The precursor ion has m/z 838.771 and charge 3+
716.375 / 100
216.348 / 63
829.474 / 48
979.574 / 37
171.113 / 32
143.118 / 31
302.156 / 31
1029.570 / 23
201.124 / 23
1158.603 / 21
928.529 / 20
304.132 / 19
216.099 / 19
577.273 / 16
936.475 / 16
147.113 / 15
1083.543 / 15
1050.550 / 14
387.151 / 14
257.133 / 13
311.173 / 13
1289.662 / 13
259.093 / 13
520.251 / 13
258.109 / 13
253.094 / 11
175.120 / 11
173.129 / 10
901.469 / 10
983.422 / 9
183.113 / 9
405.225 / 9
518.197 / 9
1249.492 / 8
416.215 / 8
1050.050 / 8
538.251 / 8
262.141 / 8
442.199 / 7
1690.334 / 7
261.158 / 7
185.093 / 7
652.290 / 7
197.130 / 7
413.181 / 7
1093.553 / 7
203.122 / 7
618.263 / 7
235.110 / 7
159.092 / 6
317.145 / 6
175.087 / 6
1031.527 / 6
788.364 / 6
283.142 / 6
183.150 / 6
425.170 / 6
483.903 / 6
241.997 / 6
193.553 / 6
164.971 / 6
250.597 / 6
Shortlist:
* VTQSPWSFSLTDSVPSPRPLQGK, low, 60%
Peaks accounted for: 979.57 = y9, 201.12 = b2, 147.11 = y1, 1083.54 = b20-17^2, 1050.55 = y19^2 13C, 311.17 = b3-18, 173.13 = a2, 183.11 = b2-18, 416.22 = b4, 1050.05 = y19^2, 159.09 = immonium W
Further peaks fit a co-eluting peptide: GAEEMETVIPVDVMR, 2+, precursor 838.41. Ions: 175.12 = y1, 258.11 = b3, 387.15 = b4, 716.38 = y6, 928.53 = y8, 1289.66 = y11

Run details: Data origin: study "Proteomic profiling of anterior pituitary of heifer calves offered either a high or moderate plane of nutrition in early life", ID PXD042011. The specimen is from Bos taurus. Experimental condition: material: anterior pituitary; treatment: high plane of nutrition; time: 21 weeks of age. Cleaved with trypsin. The instrument in this experiment was Q Exactive HF; ions were fragmented by HCD.